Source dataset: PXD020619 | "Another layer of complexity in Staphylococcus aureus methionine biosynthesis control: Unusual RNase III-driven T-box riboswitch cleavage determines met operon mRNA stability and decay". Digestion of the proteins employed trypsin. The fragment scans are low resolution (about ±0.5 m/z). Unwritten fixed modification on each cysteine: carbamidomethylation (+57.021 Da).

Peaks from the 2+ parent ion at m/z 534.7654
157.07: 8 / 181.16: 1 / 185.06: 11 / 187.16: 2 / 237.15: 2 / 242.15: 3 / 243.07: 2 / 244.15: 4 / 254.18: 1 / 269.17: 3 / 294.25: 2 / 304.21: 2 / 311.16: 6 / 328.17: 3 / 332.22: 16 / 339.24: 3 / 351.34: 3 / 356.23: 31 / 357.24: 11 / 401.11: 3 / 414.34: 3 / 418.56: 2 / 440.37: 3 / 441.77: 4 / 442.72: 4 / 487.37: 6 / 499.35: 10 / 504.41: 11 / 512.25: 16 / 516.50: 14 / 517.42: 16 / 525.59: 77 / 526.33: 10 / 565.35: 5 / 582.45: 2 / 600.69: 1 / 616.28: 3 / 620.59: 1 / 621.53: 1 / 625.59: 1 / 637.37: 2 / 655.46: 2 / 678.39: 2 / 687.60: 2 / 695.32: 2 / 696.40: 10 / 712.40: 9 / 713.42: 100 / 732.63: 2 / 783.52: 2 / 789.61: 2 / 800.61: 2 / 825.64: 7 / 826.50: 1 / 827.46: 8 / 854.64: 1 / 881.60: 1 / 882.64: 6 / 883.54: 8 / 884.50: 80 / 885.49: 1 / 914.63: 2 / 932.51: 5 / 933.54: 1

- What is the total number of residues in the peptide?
  10 amino acid residues.

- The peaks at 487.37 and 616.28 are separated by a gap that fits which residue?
  The residue matching the gap of 128.91 is glutamate (E), residue mass 129.04.

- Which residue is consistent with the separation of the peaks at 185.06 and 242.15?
  The residue mass of glycine (G) is 57.02, which matches the gap of 57.09.

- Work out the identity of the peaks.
  b2 at 185.06; b3 at 242.15; y2 at 269.17; a4 at 328.17; y3 or b4 at 356.23; y7++ at 414.34; y8++ at 442.72; y4 at 487.37; y9++ at 499.35; precursor-H2O++ at 525.59; b6-NH3 at 565.35; b6 at 582.45; y5 at 616.28; b7-NH3 or y6-NH3 at 696.40; y6 at 713.42; b8-NH3 at 783.52; y7 at 827.46; y8 at 884.50; y8 iso1 at 885.49

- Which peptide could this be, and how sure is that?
  ALGNPEMSNK[Label:13C(6)15N(2)]
Match probability: 99%

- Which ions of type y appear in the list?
  y2, y4, y5, y6, y7, y8 and y9.

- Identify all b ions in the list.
  b2, b3 and b6.

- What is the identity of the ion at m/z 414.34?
  m/z 414.34 is assigned as y7++, that is, the last 7 residues (NPEMSNK), charge 2+.